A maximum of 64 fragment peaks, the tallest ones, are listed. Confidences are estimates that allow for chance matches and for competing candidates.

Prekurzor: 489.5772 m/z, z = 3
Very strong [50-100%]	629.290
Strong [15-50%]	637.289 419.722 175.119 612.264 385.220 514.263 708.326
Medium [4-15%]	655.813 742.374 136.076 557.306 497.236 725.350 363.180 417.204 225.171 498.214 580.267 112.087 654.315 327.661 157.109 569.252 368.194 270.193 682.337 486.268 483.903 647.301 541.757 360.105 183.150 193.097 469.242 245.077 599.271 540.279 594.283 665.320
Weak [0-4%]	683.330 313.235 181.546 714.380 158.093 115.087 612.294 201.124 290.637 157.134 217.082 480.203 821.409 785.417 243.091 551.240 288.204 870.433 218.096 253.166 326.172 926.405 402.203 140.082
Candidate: RLDEDLAGYCRR, probability 99%
Formula: C60H99N21O20S; Theoretical neutral mass: 1465.7096 Da; Error: +0.1 ppm; Backbone bonds with an ion: 9 of 11; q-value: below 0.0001; From protein: 2',3'-cyclic-nucleotide 3'-phosphodiesterase (Cnp, P16330); Protein's organism: Mus musculus; Order taken from the database: Y9-R11
Fragment annotation:
112.087 imm(R-NH3)
136.076 imm(Y)
157.109 y1-H2O
158.093 y1-NH3
175.119 y1
217.082 internal DE-CO
245.077 internal DE
253.166 b2-NH3
270.193 b2
290.637 y4-NH3^2
327.661 y5^2
360.105 internal DED
363.180 y6^2
368.194 b3-NH3
385.220 b3
417.204 y3-NH3
419.722 y7^2
480.203 internal GYCR
483.903 prec-NH3^3
486.268 a4
497.236 b4-NH3
514.263 b4
541.757 y9^2
580.267 y4-NH3
599.271 y10^2
612.264 b5-NH3
629.290 b5
637.289 y5-NH3
647.301 y11-NH3^2
654.315 y5
655.813 y11^2
708.326 y6-NH3
714.380 a6
725.350 y6
742.374 b6
821.409 y7-NH3
870.433 b8

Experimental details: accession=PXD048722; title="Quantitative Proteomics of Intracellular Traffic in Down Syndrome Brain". The sample was taken from Mus musculus. Conditions of this sample: strain: Ts65Dn x B6C3F1 offspring; material: cerebral cortex synaptic fraction; extract: Triton-insoluble synaptic fraction. Cleaved with trypsin. Spectra were acquired on Orbitrap Fusion.